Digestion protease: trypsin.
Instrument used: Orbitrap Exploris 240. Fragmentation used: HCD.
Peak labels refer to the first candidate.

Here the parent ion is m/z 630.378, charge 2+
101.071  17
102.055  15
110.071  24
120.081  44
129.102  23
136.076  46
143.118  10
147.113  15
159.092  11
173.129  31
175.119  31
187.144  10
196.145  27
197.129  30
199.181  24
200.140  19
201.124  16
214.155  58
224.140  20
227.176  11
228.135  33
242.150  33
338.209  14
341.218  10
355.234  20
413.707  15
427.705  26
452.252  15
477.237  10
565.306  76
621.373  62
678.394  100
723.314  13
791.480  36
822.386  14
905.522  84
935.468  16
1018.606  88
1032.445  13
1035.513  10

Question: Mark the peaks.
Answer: 175.119 = y1, 565.306 = y5, 678.394 = y6, 791.480 = y7, 905.522 = y8, 1018.606 = y9, 242.150 = b2, 355.234 = b3, 224.140 = b2-H2O, 338.209 = b3-NH3, 452.252 = b4-NH3, 101.071 = a1, 214.155 = a2, 621.373 = precursor-H2O 2+, 199.181 = LL-CO internal, 200.140 = LN-CO internal, 227.176 = LL internal, 228.135 = LN internal, 341.218 = LLN internal, 136.076 = Imm-Y

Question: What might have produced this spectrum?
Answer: QLLNILGAVYR
Assignment confidence: very strong

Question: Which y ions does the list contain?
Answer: y1, y5, y6, y7, y8 and y9.

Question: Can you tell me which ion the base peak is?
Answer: At m/z 678.394: y6, corresponding to the last 6 residues (LGAVYR), charge 1+.

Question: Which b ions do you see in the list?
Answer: b2 and b3.

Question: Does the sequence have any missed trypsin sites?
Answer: No missed cleavages.